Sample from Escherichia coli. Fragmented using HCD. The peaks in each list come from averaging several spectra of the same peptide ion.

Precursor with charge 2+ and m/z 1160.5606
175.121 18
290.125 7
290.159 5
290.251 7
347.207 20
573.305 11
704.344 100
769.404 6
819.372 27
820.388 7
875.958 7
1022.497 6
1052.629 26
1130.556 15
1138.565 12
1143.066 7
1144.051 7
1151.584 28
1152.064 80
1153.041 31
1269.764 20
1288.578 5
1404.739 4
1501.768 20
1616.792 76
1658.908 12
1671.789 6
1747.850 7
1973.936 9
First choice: IYGQAVHFVNTRDDMPEATR
Reliability: 90%
Elemental formula: C100H154N30O32S
Monoisotopic mass: 2319.1066 Da
Cleavages seen: 7 of 19
From protein: LPS-assembly protein LptD (lptD, P31554)
Location: 410-429
Organism: Escherichia coli
Peak assignments: 175.121: y1, 347.207: y3, 573.305: y5, 704.344: y6, 769.404: b7, 819.372: y7, 820.388: y7 isotope, 1022.497: y18++, 1152.064: precursor-NH3++, 1288.578: y11-NH3, 1501.768: b13, 1616.792: b14, 1747.850: b15, 1973.936: b17